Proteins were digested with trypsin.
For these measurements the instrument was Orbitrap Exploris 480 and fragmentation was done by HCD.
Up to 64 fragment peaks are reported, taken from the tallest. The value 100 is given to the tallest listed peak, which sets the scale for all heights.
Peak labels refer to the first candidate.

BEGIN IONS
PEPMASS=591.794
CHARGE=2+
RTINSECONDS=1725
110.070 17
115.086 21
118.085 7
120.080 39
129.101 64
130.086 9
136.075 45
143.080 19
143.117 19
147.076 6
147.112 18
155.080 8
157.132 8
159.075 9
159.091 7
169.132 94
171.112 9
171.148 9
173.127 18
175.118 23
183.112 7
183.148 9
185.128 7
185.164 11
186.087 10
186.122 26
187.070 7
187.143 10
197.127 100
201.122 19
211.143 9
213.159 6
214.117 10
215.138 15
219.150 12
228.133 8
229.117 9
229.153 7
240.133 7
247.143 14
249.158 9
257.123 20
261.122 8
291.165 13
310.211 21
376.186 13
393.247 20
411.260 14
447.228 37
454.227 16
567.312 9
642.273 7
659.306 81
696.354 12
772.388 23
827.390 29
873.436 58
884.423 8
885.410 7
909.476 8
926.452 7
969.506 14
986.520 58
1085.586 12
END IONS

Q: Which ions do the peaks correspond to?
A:
mz,ion
147.11,y1
291.17,y3
454.23,y4
567.31,y5
696.35,y6
827.39,y7
926.45,y8
143.08,b2
257.12,b3
129.10,y1-H2O
130.09,y1-NH3
115.09,a2
136.08,imm. Y

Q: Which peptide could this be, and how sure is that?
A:
1. AANVMEIYGSK | 99%